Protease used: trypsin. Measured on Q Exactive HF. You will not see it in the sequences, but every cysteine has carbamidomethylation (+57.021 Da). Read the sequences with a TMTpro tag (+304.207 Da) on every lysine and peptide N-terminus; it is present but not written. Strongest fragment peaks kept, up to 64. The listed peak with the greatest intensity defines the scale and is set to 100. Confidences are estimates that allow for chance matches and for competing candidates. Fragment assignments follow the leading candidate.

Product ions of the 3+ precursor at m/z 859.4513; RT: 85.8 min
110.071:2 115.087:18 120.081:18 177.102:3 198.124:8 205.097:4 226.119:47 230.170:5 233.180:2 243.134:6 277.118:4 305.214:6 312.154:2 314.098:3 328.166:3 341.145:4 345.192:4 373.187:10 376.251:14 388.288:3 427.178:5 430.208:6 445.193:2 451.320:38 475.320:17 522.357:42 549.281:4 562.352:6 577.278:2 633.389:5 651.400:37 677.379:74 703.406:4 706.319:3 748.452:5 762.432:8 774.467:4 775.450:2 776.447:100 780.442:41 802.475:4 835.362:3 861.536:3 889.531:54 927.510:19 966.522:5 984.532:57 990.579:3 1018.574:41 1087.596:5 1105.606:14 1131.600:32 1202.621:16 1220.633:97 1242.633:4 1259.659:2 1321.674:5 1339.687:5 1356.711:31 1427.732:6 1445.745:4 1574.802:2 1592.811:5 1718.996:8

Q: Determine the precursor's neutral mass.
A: Computed: 2575.332 Da. Method: (m/z − 1.00728) × 3.

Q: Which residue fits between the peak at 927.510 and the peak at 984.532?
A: The interval measures 57.022 and matches glycine (G), residue mass 57.021.

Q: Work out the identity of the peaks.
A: 451.320 [y1]; 522.357 [y2]; 651.400 [y3]; 780.442 [y4]; 927.510 [y5]; 984.532 [y6]; 1131.600 [y7]; 1259.659 [y8]; 1356.711 [y9]; 376.251 [b1]; 475.320 [b2]; 562.352 [b3]; 677.379 [b4]; 776.447 [b5]; 889.531 [b6]; 1018.574 [b7]; 1105.606 [b8]; 1220.633 [b9]; 1445.745 [b11]; 1592.811 [b12]; 633.389 [y3-H2O]; 762.432 [y4-H2O]; 966.522 [y6-H2O]; 1242.633 [y8-NH3]; 1339.687 [y9-NH3]; 1087.596 [b8-H2O]; 1202.621 [b9-H2O]; 1427.732 [b11-H2O]; 1574.802 [b12-H2O]; 748.452 [a5]; 861.536 [a6]; 990.579 [a7]; 177.102 [internal FG-CO]; 198.124 [internal PQ-CO]; 205.097 [internal FG]; 226.119 [internal PQ]; 243.134 [internal LE]; 277.118 [internal FE]; 341.145 [internal DPQ]; 373.187 [internal PQF]; 430.208 [internal PQFG]; 445.193 [internal LESD]; 577.278 [internal PQFGF]; 706.319 [internal PQFGFE]; 120.081 [Imm-F]; 305.214 [cleaved tag]

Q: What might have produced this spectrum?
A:
  AVSDVLESDPQFGFEEAK (very strong, 99%)

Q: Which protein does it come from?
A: 4'-phosphopantetheine phosphatase (Pank4, Q923S8), residues 573 to 590.

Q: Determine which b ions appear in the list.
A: b1, b2, b3, b4, b5, b6, b7, b8, b9, b11 and b12.

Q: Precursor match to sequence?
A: The computed m/z is 859.4507; the error is therefore +0.7 ppm.